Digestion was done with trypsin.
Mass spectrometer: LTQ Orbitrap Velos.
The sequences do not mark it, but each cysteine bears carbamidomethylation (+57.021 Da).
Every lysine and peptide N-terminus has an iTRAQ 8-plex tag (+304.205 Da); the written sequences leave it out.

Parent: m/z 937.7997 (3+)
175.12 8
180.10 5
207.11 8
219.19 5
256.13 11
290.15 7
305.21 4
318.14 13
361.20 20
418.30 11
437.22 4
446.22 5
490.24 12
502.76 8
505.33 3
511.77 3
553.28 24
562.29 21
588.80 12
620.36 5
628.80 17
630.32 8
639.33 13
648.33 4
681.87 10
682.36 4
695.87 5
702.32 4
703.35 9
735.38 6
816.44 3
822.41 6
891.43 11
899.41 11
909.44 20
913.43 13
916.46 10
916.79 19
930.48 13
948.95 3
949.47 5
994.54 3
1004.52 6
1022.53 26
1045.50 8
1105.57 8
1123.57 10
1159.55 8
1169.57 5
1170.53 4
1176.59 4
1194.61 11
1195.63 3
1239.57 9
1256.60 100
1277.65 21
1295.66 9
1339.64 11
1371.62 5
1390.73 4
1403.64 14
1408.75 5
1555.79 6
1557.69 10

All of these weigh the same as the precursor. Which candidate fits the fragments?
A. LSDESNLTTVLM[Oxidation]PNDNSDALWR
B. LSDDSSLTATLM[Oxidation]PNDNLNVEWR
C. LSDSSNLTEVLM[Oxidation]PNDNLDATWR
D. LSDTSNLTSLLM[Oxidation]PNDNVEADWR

The answer is B, LSDDSSLTATLM[Oxidation]PNDNLNVEWR.

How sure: secure
Peak labels:
- 175.12: y1
- 361.20: y2
- 418.30: b1
- 490.24: y3
- 505.33: b2
- 620.36: b3
- 628.80: y10^2
- 702.32: y11^2
- 703.35: y5
- 735.38: b4
- 816.44: y6
- 822.41: b5
- 891.43: b6-18
- 909.44: b6
- 916.46: precursor-64^3
- 916.79: precursor-64^3+i
- 930.48: y7
- 994.54: a7
- 1004.52: b7-18
- 1022.53: b7
- 1045.50: y8
- 1105.57: b8-18
- 1123.57: b8
- 1159.55: y9
- 1194.61: b9
- 1239.57: y10-17
- 1256.60: y10
- 1277.65: b10-18
- 1295.66: b10
- 1339.64: y11-64
- 1390.73: b11-18
- 1403.64: y11
- 1408.75: b11
- 1555.79: b12